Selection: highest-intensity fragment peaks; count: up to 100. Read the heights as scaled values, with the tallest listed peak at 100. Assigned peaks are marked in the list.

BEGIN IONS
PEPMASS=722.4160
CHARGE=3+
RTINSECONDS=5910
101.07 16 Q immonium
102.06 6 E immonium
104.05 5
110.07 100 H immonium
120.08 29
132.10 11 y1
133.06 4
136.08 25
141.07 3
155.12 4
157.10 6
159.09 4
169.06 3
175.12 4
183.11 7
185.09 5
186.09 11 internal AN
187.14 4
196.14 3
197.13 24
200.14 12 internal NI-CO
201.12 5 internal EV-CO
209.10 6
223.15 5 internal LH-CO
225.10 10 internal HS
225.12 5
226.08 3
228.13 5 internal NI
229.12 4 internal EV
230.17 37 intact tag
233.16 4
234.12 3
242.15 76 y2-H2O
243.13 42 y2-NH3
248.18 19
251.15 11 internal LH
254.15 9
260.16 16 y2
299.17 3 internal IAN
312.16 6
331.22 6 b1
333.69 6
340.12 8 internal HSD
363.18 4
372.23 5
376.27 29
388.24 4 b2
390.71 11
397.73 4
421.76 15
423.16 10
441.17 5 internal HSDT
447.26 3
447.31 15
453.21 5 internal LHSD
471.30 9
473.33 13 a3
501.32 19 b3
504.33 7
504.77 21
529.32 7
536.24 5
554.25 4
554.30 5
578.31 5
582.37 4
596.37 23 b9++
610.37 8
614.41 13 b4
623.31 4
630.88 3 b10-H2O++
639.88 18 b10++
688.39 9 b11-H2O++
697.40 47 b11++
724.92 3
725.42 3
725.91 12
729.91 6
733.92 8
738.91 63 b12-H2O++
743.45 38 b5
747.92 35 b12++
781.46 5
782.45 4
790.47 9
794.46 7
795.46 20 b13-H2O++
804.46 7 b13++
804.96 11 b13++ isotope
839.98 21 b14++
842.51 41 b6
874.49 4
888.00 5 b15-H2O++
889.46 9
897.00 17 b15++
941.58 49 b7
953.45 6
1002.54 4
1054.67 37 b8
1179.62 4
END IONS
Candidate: [TMT6plex]-TGLIEVVLHSDTIANIQL [99%]
Modified residues: a TMT 6/10/11-plex tag on the N-terminus
Elemental formula: C94[13C]4H166N23[15N]O30
Calculated mass: 2164.2306 Da
Bond coverage: 17 of 17
Precursor neutral mass: 2164.226 Da
Cleavage: one end was not made by the enzyme
Residues the ladder does not order: none

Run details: Organism(s): Mus musculus. The sample: material: CD4+ T cell blasts; extract: streptavidin affinity purification; mixed: p110δ-AviTag vs control pull-down, unstimulated vs TCR-stimulated. Protease used: trypsin. Run on Q Exactive Plus, fragmented with HCD.